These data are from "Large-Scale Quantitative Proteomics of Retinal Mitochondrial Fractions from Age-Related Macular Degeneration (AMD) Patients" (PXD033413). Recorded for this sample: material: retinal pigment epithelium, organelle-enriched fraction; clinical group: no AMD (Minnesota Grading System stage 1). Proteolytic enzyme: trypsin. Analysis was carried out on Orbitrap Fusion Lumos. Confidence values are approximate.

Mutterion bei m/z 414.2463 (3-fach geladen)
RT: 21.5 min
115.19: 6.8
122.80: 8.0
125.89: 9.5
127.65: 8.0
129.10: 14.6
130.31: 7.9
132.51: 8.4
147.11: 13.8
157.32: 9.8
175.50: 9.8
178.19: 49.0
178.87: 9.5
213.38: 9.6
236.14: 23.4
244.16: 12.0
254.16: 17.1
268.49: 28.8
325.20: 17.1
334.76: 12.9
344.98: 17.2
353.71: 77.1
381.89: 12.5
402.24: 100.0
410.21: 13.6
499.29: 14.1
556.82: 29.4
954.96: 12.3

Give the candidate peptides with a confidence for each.
RPAPQRPPPPK
Assignment confidence: high, 99%

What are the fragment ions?
402.24 b7++, 353.71 b6++, 325.20 b3, 254.16 b2, 129.10 y1-H2O, 499.29 b9++, 147.11 y1, 244.16 y2

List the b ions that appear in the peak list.
b2, b3, b6, b7 and b9.

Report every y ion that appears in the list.
y1 and y2.

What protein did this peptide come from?
Protein Shroom2 (SHROOM2, Q13796), residues 1059 to 1069.